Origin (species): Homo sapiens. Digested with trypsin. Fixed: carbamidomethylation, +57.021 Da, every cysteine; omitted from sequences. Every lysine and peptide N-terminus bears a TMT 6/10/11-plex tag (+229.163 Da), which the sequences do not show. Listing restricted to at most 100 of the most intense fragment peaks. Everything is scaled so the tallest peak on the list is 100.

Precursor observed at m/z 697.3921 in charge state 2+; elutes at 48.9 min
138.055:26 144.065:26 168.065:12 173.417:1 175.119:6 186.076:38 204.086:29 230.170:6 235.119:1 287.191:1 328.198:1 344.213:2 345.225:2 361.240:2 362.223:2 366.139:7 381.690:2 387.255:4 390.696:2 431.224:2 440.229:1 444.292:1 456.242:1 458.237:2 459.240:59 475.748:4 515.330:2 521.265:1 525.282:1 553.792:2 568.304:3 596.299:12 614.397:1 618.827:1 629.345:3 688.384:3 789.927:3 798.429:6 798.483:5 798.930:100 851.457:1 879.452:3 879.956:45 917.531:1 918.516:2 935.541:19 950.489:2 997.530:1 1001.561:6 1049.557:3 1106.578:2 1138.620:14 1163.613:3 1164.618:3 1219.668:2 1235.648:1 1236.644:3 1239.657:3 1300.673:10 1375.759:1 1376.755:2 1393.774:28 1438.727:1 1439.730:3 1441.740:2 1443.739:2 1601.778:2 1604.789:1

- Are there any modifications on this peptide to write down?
  No, none.

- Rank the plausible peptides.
  1. GGDHPSVAVGIR [0.99]

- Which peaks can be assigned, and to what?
  175.12: y_1; 230.17: tag ion; 287.19: b_1; 328.20: y_3-NH3; 344.21: b_2; 345.23: y_3; 381.69: b_6-H2O++; 390.70: b_6++; 431.22: b_7-H2O++; 440.23: b_7++; 444.29: y_4; 459.24: b_3; 475.75: b_8++; 515.33: y_5; 525.28: b_9++; 553.79: b_10++; 568.30: a_4; 596.30: b_4; 614.40: y_6; 688.38: parent-H2O++; 798.48: y_8; 851.46: a_7; 879.45: b_7; 917.53: y_9-H2O; 918.52: y_9-NH3; 935.54: y_9; 950.49: b_8; 1049.56: b_9; 1106.58: b_10; 1219.67: b_11; 1393.77: parent

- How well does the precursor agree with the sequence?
  The calculated value is m/z 697.3911, and the resulting error is +1.4 ppm.

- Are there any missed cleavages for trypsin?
  None present.

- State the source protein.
  Alpha-1,6-mannosyl-glycoprotein 2-beta-N-acetylglucosaminyltransferase (MGAT2, Q10469), residues 54 to 65.